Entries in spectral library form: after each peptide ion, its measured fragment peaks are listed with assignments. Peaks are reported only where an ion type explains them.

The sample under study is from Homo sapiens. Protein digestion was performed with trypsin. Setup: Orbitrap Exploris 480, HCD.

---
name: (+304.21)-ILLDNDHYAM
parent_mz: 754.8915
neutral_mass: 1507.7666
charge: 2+
productMz: [110.071, 136.076, 207.113, 221.096, 225.099, 230.077, 235.108, 253.093, 273.135, 301.130, 305.215, 345.104, 367.137, 390.304, 418.299, 521.218, 530.200, 531.383, 554.310, 554.802, 563.316, 644.468, 644.847, 680.368, 759.495, 873.536, 971.541, 988.564, 1125.624]
h: [1.00, 0.08, 0.03, 0.02, 0.04, 0.02, 0.04, 0.02, 0.04, 0.06, 0.03, 0.02, 0.03, 0.03, 0.16, 0.03, 0.02, 0.15, 0.04, 0.03, 0.50, 0.13, 0.12, 0.09, 0.17, 0.06, 0.02, 0.85, 0.02]
ion: ["Imm-H", "Imm-Y", "internal-YA-CO", "y2", "internal-DH-CO", "internal-DN", "internal-YA", "internal-DH", "internal-HY-CO", "internal-HY", "cleaved tag", "internal-DND", "y6-NH3^2+", "a1", "b1", "y4", "internal-NDHY", "b2", "b7-H2O^2+", "b7-NH3^2+", "b7^2+", "b3", "b8^2+", "b9^2+", "b4", "b5", "b6-NH3", "b6", "b7"]
Certainty: near certain

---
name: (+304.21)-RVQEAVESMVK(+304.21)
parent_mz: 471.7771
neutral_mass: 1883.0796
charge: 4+
productMz: [275.696, 305.213, 400.731, 409.244, 444.763, 451.318, 494.297, 550.386, 558.818, 593.328, 602.334, 653.856, 658.849, 667.854, 871.492, 888.518, 987.583, 1116.628, 1175.665, 1185.650, 1203.660]
h: [0.04, 0.04, 0.02, 0.07, 0.18, 1.00, 0.26, 0.33, 0.73, 0.51, 0.88, 0.07, 0.08, 0.09, 0.02, 0.03, 0.02, 0.04, 0.02, 0.04, 0.08]
ion: ["y2^2+", "cleaved tag", "b4-NH3^2+", "b4^2+", "b5^2+", "y1", "b6^2+", "y2", "b7^2+", "b8-H2O^2+", "b8^2+", "y9-H2O^2+", "b9-H2O^2+", "b9^2+", "b5-NH3", "b5", "b6", "b7", "a8", "b8-H2O", "b8"]
Certainty: near certain

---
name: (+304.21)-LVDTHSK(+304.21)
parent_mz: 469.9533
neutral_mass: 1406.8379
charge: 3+
productMz: [110.071, 211.119, 225.098, 239.113, 305.214, 329.203, 338.208, 379.727, 388.732, 390.303, 418.298, 435.753, 446.246, 451.319, 463.949, 479.270, 495.780, 517.366, 520.341, 538.351, 632.393, 675.410, 705.446, 715.430, 733.440, 776.457, 891.484]
h: [1.00, 0.04, 0.03, 0.16, 0.11, 0.10, 0.17, 0.10, 0.11, 0.06, 0.20, 0.04, 0.02, 0.23, 0.08, 0.03, 0.04, 0.12, 0.05, 0.79, 0.65, 0.09, 0.05, 0.10, 0.30, 0.03, 0.05]
ion: ["Imm-H", "internal-TH-CO", "internal-HS", "internal-TH", "cleaved tag", "y3-H2O^2+", "y3^2+", "y4-H2O^2+", "y4^2+", "a1", "b1", "b5^2+", "y5^2+", "y1", "p-H2O^3+", "b6^2+", "y6^2+", "b2", "y2-H2O", "y2", "b3", "y3", "a4", "b4-H2O", "b4", "y4", "y5"]
Certainty: near certain